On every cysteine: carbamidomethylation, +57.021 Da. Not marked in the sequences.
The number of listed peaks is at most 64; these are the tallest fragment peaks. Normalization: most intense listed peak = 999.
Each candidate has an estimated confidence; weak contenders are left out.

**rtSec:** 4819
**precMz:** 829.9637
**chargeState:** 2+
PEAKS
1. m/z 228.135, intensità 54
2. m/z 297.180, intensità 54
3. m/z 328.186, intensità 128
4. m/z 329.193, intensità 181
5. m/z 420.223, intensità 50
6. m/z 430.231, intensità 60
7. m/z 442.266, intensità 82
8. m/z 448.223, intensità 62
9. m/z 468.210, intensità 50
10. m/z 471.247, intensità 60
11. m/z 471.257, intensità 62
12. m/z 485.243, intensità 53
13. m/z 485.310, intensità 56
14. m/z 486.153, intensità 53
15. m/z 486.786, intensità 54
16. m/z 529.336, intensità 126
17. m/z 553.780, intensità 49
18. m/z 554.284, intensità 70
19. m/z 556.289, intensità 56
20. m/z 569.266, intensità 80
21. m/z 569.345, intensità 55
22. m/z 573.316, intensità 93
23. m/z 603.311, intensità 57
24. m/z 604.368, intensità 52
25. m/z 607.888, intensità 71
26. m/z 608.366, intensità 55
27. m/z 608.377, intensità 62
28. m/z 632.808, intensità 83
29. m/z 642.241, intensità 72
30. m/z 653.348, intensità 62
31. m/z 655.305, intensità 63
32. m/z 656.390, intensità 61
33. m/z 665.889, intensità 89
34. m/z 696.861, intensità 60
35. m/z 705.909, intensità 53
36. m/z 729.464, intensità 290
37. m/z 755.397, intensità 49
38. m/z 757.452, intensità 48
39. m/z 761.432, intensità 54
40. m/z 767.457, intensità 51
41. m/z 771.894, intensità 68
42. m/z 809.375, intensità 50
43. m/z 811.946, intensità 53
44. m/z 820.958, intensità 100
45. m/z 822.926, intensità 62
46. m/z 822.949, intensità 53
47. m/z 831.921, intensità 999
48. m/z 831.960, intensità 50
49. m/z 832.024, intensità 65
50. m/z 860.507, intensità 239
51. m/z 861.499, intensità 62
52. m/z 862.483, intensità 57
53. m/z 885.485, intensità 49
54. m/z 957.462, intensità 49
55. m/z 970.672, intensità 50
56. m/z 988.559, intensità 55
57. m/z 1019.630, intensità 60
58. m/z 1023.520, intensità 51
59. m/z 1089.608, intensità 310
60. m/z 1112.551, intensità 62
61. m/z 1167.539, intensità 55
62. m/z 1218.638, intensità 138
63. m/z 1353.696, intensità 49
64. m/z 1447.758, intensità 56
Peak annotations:
y4	529.336
y6 +SI	729.464
y7 +M	860.507
y8 +Q	988.559
y9 +T	1089.608
y10 +E	1218.638
b3 +VLD	328.186
b6-H2O	653.348
b10-H2O	1112.551
b12-H2O	1353.696
parent-H2O++	820.958
internal-SIIQ	442.266
internal-LDIE	471.247
Candidate: VLDIETQMSIIQLR - confident
Molecular formula: C72H127N19O23S
Monoisotopic mass: 1657.9073 Da
Mass error: +3.3 ppm
Share of listed intensity explained: 30%
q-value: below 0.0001
Source protein: Metallo-beta-lactamase domain-containing protein (EDS130_LOCUS36468, A0A815LJ86)
Protein positions: 40-53
Measured neutral mass: 1657.913 Da
Order taken from the database: V1-D3, S9-I10, I11-R14

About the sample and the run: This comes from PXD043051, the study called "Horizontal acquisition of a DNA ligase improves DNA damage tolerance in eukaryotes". Species sampled: Adineta vaga. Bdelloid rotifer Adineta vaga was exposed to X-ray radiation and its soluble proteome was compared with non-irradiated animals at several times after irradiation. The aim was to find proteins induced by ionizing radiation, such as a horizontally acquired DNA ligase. The sample: material: whole animal soluble protein extract. Digestion was done with trypsin. Measurements were performed with timsTOF Pro as the instrument.